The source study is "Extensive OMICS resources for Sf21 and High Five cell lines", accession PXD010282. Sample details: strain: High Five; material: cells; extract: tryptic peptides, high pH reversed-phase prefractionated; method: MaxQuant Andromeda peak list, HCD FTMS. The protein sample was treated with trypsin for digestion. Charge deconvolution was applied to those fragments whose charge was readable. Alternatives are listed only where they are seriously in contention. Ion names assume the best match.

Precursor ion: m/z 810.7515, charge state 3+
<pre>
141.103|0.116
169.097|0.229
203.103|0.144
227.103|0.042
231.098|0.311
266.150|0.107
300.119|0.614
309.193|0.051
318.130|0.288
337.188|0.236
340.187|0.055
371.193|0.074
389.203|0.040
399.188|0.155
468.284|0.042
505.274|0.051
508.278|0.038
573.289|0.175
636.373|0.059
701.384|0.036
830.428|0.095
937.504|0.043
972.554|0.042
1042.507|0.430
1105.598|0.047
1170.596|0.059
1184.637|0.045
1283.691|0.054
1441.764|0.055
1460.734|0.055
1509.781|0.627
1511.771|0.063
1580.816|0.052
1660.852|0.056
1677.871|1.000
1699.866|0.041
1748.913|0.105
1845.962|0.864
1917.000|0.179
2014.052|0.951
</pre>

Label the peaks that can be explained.
141.103 is PA-CO internal, 169.097 is PA internal, 203.103 is a2, 227.103 is PE internal, 231.098 is b2, 266.150 is PAP internal, 300.119 is b3-H2O, 318.130 is b3, 337.188 is PAPA internal, 340.187 is PEL internal, 399.188 is b4-H2O, 468.284 is PELK internal, 505.274 is PAPAPA internal, 508.278 is PAPEL internal, 573.289 is y5, 636.373 is PAPELK internal, 701.384 is y6, 830.428 is y7, 1042.507 is y9, 1170.596 is y10, 1283.691 is y11, 1509.781 is y13, 1580.816 is y14, 1660.852 is y15-NH3, 1677.871 is y15, 1748.913 is y16, 1845.962 is y17, 1917.000 is y18, 2014.052 is y19

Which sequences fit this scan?
TESVPAPAPAPELKPDEKPEEAK (0.99)

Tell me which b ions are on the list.
b2 and b3.

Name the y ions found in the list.
y5, y6, y7, y9, y10, y11, y13, y14, y15, y16, y17, y18 and y19.

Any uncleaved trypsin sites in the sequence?
Missed cleavages: none.

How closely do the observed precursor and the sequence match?
By calculation the m/z is 810.7515, which means an error of 0.0 ppm.